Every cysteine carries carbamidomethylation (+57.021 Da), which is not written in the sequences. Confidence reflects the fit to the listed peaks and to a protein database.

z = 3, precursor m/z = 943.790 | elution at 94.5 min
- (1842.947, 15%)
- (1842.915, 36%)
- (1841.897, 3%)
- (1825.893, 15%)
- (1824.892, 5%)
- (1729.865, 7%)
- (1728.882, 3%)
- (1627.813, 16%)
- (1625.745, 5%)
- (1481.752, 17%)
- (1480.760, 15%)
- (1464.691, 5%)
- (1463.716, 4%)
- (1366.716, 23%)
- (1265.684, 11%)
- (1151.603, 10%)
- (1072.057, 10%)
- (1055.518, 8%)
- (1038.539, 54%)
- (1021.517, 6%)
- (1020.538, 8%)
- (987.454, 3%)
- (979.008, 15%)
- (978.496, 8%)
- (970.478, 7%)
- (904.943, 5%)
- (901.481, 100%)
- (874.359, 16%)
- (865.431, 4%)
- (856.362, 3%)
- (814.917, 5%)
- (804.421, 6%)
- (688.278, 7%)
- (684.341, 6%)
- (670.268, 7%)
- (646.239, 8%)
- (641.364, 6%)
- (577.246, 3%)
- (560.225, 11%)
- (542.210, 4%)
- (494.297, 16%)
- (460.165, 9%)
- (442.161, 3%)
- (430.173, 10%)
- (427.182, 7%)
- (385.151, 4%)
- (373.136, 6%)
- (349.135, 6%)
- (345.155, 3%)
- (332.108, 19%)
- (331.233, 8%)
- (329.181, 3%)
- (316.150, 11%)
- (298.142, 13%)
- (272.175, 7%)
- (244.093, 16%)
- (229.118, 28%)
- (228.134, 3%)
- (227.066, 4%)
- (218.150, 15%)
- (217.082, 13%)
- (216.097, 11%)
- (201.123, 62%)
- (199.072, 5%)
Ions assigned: 218.150 [y2 +AK]; 331.233 [y3 +L]; 494.297 [y4 +Y]; 641.364 [y5 +F]; 804.421 [y6 +Y]; 901.481 [y7 +P]; 1038.539 [y8 +H]; 1366.716 [y11 +TNI]; 1480.760 [y12 +N]; 1627.813 [y13 +F]; 1728.882 [y14 +T]; 1842.915 [y15 +N]; 978.496 [y16++ +I]; 229.118 [b2 +DL]; 316.150 [b3 +S]; 560.225 [b5 +ED]; 688.278 [b6 +Q]; 874.359 [b7 +W]; 987.454 [b8 +I]; 1021.517 [y8-NH3]; 1463.716 [y12-NH3]; 1824.892 [y15-H2O]; 1825.893 [y15-NH3]; 298.142 [b3-H2O]; 427.182 [b4-H2O]; 542.210 [b5-H2O]; 670.268 [b6-H2O]; 201.123 [a2]; 199.072 [int(SE-H2O)]; 216.097 [int(NT)]; 217.082 [int(SE)]; 228.134 [int(IN)]; 244.093 [int(DQ)]; 329.181 [int(INT)]; 332.108 [int(SED)]; 373.136 [int(EDQ)]; 430.173 [int(DQW)]; 460.165 [int(SEDQ)]; 684.341 [int(PYFYL)]; 1481.752 [y12 13C]
Peptide matches:
1) DLSEDQWINTFNTNIHPYFYLAK (0.99)
Modified residues: none
Elemental formula: C132H185N31O39
Monoisotopic mass: 2828.3446 Da
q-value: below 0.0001
Protein match: Oxidoreductase (SMACR_08481, A0A8S8ZJW1)
Precursor neutral mass: 2828.348 Da

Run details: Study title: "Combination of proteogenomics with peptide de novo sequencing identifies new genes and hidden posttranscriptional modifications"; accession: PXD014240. Material from Sordaria macrospora was analysed. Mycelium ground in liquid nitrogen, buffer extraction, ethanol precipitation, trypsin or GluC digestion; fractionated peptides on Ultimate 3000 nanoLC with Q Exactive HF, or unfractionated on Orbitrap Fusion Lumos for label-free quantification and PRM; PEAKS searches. Conditions of this sample: strain: R19027 (wild type); genotype: wild type; genome: PRJNA391581; material: mycelium; time: 7 days; medium: BMM liquid medium; method: trypsin digestion, pH 8. Proteins were proteolysed with trypsin.